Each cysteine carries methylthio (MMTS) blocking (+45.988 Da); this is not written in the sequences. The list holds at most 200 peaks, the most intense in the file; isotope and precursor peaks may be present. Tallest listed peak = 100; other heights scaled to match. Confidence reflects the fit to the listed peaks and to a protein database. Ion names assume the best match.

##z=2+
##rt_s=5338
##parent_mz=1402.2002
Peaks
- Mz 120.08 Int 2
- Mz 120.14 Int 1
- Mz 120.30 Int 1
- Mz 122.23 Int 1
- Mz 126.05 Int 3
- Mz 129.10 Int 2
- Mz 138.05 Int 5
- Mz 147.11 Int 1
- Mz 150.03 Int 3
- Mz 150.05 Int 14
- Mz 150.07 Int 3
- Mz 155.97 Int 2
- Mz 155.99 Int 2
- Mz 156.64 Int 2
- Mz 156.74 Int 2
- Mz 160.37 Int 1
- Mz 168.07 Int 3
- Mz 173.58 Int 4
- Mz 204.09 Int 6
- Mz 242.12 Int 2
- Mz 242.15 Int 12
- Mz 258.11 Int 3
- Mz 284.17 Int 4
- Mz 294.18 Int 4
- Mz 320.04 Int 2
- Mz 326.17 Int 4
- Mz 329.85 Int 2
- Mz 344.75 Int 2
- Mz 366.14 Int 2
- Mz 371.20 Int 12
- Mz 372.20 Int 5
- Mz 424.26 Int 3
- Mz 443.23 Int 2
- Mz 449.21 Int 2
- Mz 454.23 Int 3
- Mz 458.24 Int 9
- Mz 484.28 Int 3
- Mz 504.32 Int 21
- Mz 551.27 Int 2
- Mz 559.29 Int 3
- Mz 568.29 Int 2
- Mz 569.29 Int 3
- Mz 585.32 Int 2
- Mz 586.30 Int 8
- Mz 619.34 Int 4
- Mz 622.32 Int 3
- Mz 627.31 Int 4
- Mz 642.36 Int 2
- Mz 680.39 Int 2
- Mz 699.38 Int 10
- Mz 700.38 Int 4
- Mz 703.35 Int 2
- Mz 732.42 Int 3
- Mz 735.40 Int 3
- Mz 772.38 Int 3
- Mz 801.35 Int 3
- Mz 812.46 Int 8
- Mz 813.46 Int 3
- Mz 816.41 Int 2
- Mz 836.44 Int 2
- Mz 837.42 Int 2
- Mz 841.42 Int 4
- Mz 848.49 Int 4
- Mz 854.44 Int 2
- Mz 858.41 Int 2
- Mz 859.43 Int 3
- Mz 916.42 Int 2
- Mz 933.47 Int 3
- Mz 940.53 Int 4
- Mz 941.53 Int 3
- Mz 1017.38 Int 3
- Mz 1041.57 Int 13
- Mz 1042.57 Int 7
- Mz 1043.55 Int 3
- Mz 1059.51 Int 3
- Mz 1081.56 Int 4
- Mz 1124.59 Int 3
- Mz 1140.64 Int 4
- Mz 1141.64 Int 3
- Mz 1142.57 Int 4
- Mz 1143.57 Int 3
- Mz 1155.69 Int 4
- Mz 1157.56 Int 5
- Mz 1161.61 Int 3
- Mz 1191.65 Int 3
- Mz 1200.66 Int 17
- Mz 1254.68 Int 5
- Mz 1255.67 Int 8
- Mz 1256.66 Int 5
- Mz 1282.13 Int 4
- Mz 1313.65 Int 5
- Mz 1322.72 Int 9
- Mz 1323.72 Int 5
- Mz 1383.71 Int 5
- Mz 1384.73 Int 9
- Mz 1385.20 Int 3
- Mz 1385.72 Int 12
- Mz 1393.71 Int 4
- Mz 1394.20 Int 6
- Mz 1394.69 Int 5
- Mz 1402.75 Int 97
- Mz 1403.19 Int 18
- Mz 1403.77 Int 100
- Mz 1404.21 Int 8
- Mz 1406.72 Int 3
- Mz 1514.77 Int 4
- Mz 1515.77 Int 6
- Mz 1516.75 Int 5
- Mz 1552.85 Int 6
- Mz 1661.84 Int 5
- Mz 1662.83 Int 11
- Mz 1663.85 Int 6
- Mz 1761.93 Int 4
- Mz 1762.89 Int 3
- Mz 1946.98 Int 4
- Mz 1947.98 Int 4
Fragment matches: 147.11 y1 +K | 284.17 y2 +H | 458.24 y4 +SS | 586.30 y5 +Q | 699.38 y6 +L | 812.46 y7 +L | 940.53 y8 +Q | 1041.57 y9 +T | 1140.64 y10 +V | 1254.68 y11 +N | 1383.71 y12 +E | 1514.77 y13 +M | 1661.84 y14 +F | 242.15 b2 +LQ | 371.20 b3 +E | 484.28 b4 +L | 585.32 b5 +T | 642.36 b6 +G | 858.41 b8 +SE | 1142.57 b11 +GQV | 129.10 y1-H2O | 568.29 b5-NH3 | 1393.71 precursor-NH3++ | 443.23 internal-NVTQ | 120.08 immonium F | 372.20 b3 iso1 | 700.38 y6 iso1 | 813.46 y7 iso1 | 941.53 y8 iso1 | 1042.57 y9 iso1 | 1141.64 y10 iso1 | 1143.57 b11 iso1 | 1394.20 precursor-NH3++ iso1 | 1394.69 precursor-NH3++ iso2 | 1515.77 y13 iso1
Peptide: LQELTGSEGQVFMENVTQLLQSSHK
Assignment confidence: confident, 99%
Elemental formula: C120H195N33O42S | Theoretical neutral mass: 2802.3858 Da | Error: +0.0 ppm | Matched intensity: 24% | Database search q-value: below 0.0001 | From protein: Anamorsin (Ciapin1, Q8WTY4)

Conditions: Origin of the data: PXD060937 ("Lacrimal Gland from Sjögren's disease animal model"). The sample is from Mus musculus. Protease: trypsin. Mass spectrometer Orbitrap Fusion ETD, fragmentation HCD.